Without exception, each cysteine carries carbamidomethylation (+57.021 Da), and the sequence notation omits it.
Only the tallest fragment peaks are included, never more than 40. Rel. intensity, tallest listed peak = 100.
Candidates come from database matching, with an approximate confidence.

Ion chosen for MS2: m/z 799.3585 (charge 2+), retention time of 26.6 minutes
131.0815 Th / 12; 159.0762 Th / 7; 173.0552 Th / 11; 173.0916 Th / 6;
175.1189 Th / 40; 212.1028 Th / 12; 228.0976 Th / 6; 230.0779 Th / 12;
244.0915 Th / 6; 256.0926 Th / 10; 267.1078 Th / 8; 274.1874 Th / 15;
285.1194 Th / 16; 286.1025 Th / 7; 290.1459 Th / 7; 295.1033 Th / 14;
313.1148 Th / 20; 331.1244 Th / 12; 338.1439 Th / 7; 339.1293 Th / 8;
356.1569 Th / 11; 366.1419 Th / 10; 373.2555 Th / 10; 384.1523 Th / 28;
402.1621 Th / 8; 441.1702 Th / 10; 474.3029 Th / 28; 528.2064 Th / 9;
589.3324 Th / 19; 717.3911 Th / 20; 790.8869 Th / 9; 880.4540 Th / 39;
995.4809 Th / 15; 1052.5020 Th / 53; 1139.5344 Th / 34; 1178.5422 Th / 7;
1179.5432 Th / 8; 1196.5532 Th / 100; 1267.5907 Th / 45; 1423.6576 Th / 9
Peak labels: internal-GT-CO 131.0815, internal-GT 159.0762, b2 173.0552, internal-TA 173.0916, y1 175.1189, b3 230.0779, internal-QD 244.0915, y2 274.1874, b4-H2O 313.1148, b4 331.1244, y3 373.2555, b5-H2O 384.1523, b5 402.1621, b6-H2O 441.1702, y4 474.3029, b7-H2O 528.2064, y5 589.3324, y6 717.3911, y7 880.4540, y8 995.4809, y9 1052.5020, y10 1139.5344, y11-H2O 1178.5422, y11-H2O isotope 1179.5432, y11 1196.5532, y12 1267.5907
Top candidate: GDGTAGSGDYQDTVVR (0.99)
Molecular formula: C64H100N20O28
Calculated mass: 1596.7016 Da
Precursor mass error: +0.5 ppm
Matched intensity: 81%
Cleavages seen: 14 of 15
Source protein: SnoaL-like domain-containing protein (FRAAL4465, Q0RHC2)
Protein's organism: Frankia alni
Measured neutral mass: 1596.702 Da

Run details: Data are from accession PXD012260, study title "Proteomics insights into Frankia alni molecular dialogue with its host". Sample: Frankia alni ACN14a. Experimental condition: strain: ACN14a. The digestion used trypsin. What were the spectra measured on? Q Exactive.